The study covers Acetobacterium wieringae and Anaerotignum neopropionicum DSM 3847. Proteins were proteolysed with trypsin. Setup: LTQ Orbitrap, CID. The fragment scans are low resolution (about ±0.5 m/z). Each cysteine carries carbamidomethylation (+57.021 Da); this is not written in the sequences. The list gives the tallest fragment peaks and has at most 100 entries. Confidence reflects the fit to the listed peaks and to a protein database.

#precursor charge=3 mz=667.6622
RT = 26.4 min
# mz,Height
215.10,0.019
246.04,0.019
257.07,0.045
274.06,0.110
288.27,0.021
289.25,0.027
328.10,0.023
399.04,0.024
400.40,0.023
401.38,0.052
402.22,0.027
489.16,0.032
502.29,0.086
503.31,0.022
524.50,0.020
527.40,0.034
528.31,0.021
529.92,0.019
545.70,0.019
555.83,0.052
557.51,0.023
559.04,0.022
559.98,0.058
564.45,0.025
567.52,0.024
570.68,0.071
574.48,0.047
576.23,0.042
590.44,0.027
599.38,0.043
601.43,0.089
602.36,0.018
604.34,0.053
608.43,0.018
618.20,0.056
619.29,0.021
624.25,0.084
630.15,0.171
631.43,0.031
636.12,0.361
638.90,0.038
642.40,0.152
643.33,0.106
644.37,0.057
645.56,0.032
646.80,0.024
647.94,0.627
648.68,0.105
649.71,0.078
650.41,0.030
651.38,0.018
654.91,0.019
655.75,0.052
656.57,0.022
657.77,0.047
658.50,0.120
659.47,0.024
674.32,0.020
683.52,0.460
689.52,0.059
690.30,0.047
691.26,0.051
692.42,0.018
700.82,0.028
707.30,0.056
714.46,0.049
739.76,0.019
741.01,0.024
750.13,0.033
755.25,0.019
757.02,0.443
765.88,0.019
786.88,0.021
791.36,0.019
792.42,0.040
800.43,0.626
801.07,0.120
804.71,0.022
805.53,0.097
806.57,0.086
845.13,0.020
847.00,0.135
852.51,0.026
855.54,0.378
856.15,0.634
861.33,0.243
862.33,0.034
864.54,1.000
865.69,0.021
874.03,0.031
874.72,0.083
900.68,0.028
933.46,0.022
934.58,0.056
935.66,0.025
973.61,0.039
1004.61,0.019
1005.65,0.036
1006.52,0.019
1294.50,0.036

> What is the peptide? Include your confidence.
LCQSFAPSHVCIVTPER
Probability correct: 0.99
Runners-up: nothing close

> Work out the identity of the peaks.
274.06	b2
401.38	y3
489.16	b4
502.29	y4
503.31	y4 M+1
564.45	b10²⁺
599.38	y10²⁺
601.43	y5
602.36	y5 M+1
624.25	y16-H2O³⁺
630.15	y16³⁺
636.12	b5
647.94	y11²⁺
683.52	y12²⁺
700.82	b12²⁺
707.30	b6
714.46	y6
757.02	y13²⁺
800.43	y14²⁺
801.07	b14²⁺
855.54	y15-H2O²⁺
864.54	y15²⁺
874.72	y7
973.61	y8

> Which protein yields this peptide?
CO-methylating acetyl-CoA synthase (ACWI_29210, A0A1F2PET3, Acetobacterium wieringae), residues 490 to 506 (other genes whose proteins hold it: 1).

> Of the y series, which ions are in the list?
y3, y4, y5, y6, y7, y8, y10, y11, y12, y13, y14, y15 and y16.

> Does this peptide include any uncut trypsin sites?
No site was missed.

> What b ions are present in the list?
b2, b4, b5, b6, b10, b12 and b14.